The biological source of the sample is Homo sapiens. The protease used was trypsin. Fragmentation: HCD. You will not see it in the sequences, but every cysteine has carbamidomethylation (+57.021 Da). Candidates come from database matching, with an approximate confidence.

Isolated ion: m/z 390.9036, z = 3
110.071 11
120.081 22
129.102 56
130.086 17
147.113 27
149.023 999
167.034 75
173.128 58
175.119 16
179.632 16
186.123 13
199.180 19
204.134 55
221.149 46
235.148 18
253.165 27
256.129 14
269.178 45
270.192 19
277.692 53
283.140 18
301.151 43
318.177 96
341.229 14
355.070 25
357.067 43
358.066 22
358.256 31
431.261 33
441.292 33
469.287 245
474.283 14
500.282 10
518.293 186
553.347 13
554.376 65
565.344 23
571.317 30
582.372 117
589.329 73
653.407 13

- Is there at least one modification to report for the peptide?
  None.

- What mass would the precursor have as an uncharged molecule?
  With 1.00728 as the proton mass, (m/z − 1.00728) × 3 = 1169.689 Da.

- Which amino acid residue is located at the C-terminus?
  Lysine [K].

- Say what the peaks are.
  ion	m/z
y1+	147.113
y2+	204.134
y3+	318.177
y4+	431.261
y5+	518.293
y6+	589.329
b2+	270.192
b3+	341.229
b4+	469.287
b4++	235.148
b5+	582.372
b6+	653.407
y1-H2O+	129.102
y1-NH3+	130.086
y2-H2O+	186.123
y3-NH3+	301.151
y5-H2O+	500.282
y6-H2O+	571.317
b2-NH3+	253.165
b5-NH3+	565.344
a4+	441.292
a5+	554.376

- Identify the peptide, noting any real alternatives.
  IRAQLASLNGK (prob. 0.99)

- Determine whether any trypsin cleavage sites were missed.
  1 skipped, after R2.

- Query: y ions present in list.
  y1, y2, y3, y4, y5 and y6.

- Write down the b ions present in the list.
  b2, b3, b4, b5 and b6.

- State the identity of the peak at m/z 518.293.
  The peak at m/z 518.293 is assigned to y5+, which represents the last 5 residues (SLNGK), charge 1+.